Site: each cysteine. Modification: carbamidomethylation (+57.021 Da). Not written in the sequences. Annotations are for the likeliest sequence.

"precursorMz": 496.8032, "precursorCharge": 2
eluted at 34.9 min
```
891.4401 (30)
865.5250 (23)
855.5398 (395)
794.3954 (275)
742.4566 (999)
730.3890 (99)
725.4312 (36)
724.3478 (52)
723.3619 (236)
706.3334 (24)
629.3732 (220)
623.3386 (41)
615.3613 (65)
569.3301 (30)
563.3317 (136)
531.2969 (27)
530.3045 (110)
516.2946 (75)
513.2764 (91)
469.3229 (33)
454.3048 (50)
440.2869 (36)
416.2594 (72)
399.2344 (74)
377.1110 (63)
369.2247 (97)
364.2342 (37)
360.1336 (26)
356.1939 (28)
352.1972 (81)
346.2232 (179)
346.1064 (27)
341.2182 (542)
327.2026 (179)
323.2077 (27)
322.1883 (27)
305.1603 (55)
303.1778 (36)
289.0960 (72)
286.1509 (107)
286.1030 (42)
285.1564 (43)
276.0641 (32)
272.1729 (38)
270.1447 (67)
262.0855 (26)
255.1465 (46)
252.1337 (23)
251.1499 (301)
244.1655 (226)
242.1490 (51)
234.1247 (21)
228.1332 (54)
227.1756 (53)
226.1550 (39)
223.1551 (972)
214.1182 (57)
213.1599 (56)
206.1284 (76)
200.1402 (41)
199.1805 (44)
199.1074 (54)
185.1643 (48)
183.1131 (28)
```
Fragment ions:
- int LV-CO, 185.1643
- int IL-CO, 199.1805
- int NL-CO, 200.1402
- int LV, 213.1599
- int VN, 214.1182
- a2, 223.1551
- int IL, 227.1756
- int NL, 228.1332
- int LGA, 242.1490
- b2, 251.1499
- int NLG, 285.1564
- y3-NH3, 286.1509
- y3, 303.1778
- int LVN, 327.2026
- b3-H2O, 346.2232
- int NLGA, 356.1939
- b3, 364.2342
- y4-NH3, 399.2344
- y4, 416.2594
- int ILVN, 440.2869
- y5-NH3, 513.2764
- y5, 530.3045
- y6, 629.3732
- y7-NH3, 725.4312
- y7, 742.4566
- y8, 855.5398
Assignment: HILVNLGAR
Est. probability: 0.99
Competing matches: -
Modifications: none
Chemical formula: C44H77N15O11
Monoisotopic mass: 991.5927 Da
Error: -0.9 ppm
Bonds covered: 6 of 8
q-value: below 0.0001
Protein: Calmodulin-like protein (LMXM_21_0220, E9AUY9)
Location: 107-115
Precursor neutral mass: 991.592 Da
Looks chimeric with: TCDVFPPR/2 at m/z 496.24, with b2 262.0855, y2 272.1729, y3 369.2247, b3 377.1110, y4 516.2946, y5 615.3613, y6 730.3890

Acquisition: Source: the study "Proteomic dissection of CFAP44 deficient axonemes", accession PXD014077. The sample was prepared from Leishmania mexicana MHOM/GT/2001/U1103. Sample conditions: strain: MHOM/GT/2001/U1103 Cas9 T7; material: flagellar skeletons (axonemes) of promastigotes; genotype: parental (Cas9 T7); extract: detergent- and salt-insoluble flagellar skeleton fraction. Cleaved with trypsin. Data were collected with HCD fragmentation on Q Exactive.